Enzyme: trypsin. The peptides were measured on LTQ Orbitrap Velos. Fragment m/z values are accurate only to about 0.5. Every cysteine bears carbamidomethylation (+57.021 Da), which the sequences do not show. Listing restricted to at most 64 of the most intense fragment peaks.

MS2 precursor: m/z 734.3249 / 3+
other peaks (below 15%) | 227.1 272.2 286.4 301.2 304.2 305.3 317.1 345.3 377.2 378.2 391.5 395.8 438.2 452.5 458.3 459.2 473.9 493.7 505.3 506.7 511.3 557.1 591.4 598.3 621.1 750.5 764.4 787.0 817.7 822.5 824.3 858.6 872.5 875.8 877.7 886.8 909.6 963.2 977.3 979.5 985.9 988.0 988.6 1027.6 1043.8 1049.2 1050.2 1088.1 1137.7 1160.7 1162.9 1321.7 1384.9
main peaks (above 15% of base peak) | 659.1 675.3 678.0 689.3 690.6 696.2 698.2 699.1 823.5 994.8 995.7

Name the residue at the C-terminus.
Arginine (R)

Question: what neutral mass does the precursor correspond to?
2199.953 Da, from (m/z − 1.00728) × 3.

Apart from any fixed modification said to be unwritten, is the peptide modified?
Yes. On the peptide: oxidation on M6.

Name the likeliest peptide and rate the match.
#1 NVSEQM[Oxidation]TNEDKSFGCPSVR - 99%

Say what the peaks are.
y17 2+ at 994.8; y12 2+ at 698.2; y6 at 675.3; b12 2+ or y18-H2O 3+ at 690.6; y12-H2O 2+ at 689.3; y7 or y14 2+ at 822.5; y15 2+ at 886.8; b15 2+ at 872.5; y4 at 458.3; y8 at 909.6; b3 at 301.2